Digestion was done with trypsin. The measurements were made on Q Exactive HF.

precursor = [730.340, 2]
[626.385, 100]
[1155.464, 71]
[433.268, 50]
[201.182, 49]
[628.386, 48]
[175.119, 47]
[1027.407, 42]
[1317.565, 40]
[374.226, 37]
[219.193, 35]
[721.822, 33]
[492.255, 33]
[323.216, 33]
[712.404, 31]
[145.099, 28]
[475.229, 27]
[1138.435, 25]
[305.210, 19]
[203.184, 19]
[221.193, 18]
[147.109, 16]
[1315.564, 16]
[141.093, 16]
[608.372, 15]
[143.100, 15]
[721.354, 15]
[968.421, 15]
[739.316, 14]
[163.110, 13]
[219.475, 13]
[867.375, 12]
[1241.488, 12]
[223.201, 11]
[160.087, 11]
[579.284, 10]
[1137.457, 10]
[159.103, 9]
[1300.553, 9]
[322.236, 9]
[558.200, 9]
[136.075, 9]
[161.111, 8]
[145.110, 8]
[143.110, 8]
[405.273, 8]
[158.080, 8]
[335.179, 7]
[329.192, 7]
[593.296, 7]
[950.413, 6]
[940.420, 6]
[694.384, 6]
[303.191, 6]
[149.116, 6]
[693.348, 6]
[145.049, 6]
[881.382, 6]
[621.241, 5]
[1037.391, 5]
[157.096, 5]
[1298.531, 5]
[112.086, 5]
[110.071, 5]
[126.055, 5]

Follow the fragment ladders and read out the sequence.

Taking the precursor at m/z 730.340 with its charge of 2+, we get a neutral mass of 1458.665 Da.

From a start of water plus a proton (19.018), the y ions read from the C-terminal end:
y1 175.119: +156.101 = R
y? 492.255: +317.136 = a gap, perhaps M + W
y? 579.284: +87.029 = S
y? 739.316: +160.032 = C(+57.02)
y? 867.375: +128.059 = Q
y? 1027.407: +160.032 = C(+57.02)
Mass difference, last y ion to MH+: 432.27 = Q with the terminal +304.21

b series (read from the N-terminus; start 1.007, a proton):
b1 433.268: +432.261 = Q with the terminal +304.21
b2 593.296: +160.028 = C(+57.02)
b3 721.354: +128.058 = Q
b4 881.382: +160.028 = C(+57.02)
b5 968.421: +87.039 = S

These steps get as far as (+304.21)-QC(+57.02)QC(+57.02)S[317.136]R, leaving the gaps open.

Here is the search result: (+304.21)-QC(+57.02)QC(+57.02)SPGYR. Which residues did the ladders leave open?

The gap of 317.136 is PGY, calculated 317.138.
The peptide's calculated mass is 1458.665 Da.

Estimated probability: 99%
Peak identities: imm. R-NH3 112.086, imm. Y 136.075, y1 175.119, whole tag 305.210, a1 405.273, b1 433.268, y4-NH3 475.229, y4 492.255, y5 579.284, b2 593.296, b3 721.354, prec-NH3²⁺ 721.822, y6 739.316, y7 867.375, b4 881.382, a5 940.420, b5-H2O 950.413, b5 968.421, y8 1027.407